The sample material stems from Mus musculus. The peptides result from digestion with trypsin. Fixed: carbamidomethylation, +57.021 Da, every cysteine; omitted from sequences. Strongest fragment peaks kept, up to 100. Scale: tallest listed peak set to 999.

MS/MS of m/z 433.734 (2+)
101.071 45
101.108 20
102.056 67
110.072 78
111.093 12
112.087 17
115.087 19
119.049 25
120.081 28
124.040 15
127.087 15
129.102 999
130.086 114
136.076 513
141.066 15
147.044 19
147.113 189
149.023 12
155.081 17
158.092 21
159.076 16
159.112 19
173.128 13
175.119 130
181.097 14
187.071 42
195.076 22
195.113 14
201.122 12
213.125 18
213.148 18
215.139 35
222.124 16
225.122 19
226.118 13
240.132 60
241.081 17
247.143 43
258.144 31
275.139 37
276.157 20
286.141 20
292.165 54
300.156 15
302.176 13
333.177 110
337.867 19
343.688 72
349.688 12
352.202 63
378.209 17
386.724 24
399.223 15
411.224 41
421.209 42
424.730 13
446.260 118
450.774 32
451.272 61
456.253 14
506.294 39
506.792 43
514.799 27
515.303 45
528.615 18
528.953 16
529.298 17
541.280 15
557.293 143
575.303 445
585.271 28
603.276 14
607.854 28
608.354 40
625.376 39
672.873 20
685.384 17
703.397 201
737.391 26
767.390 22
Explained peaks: 147.113 -> y(1), 276.157 -> y(2), 333.177 -> y(3), 446.260 -> y(4), 575.303 -> y(5), 703.397 -> y(6), 352.202 -> y(6)++, 292.165 -> b(2), 421.209 -> b(3), 129.102 -> y(1)-H2O, 130.086 -> y(1)-NH3, 258.144 -> y(2)-H2O, 557.293 -> y(5)-H2O, 685.384 -> y(6)-H2O, 343.688 -> y(6)-NH3++, 275.139 -> b(2)-NH3, 424.730 -> p-H2O++, 159.076 -> GE-CO internal, 187.071 -> GE internal, 300.156 -> ELG internal, 101.108 -> K immonium, 102.056 -> E immonium, 136.076 -> Y immonium
Sequences that fit:
1) YKELGEK: 0.99
Chemical formula: C39H63N9O13; Theoretical neutral mass: 865.4545 Da; Share of listed intensity explained: 69%; Cleavages seen: 6 of 6; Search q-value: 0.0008; Protein match: Protein disulfide-isomerase A3 (Pdia3, P27773); Protein positions: 416-422; Taxon: Mus musculus; Neutral mass: 865.453 Da